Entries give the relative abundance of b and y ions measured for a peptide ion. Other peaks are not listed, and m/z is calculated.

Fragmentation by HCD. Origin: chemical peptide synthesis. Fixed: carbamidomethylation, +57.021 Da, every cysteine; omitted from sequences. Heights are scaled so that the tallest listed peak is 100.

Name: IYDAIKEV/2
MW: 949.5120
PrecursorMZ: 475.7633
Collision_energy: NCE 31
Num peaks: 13
118.086 15 y1
247.129 3 y2
277.155 21 b2
375.224 100 y3
392.182 16 b3
419.221 1 y7++
463.219 21 b4
488.308 17 y4
559.345 19 y5
576.303 2 b5
674.372 57 y6
833.440 3 b7
837.435 33 y7

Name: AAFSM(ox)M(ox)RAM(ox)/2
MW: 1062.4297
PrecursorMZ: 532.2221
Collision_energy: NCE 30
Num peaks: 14
143.081 20 b2
166.053 13 y1
237.090 7 y2
290.150 17 b3
344.135 11 y5++
377.182 5 b4
387.651 35 y6++
393.191 12 y3
461.185 100 y7++
496.704 12 y8++
540.227 21 y4
687.262 24 y5
774.294 73 y6
921.363 21 y7

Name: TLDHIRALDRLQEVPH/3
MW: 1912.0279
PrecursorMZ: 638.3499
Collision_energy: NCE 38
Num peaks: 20
156.077 100 y1
215.139 7 b2
253.130 54 y2
352.198 3 y3
439.746 1 y7++
467.225 8 b4
580.309 3 b5
596.333 6 b10++
652.875 10 b11++
667.370 1 y11++
716.905 15 b12++
723.912 8 y12++
736.410 3 b6
781.426 95 b13++
792.442 3 y13++
830.960 12 b14++
849.955 2 y14++
879.487 1 b15++
1035.558 9 b9
1177.632 1 y10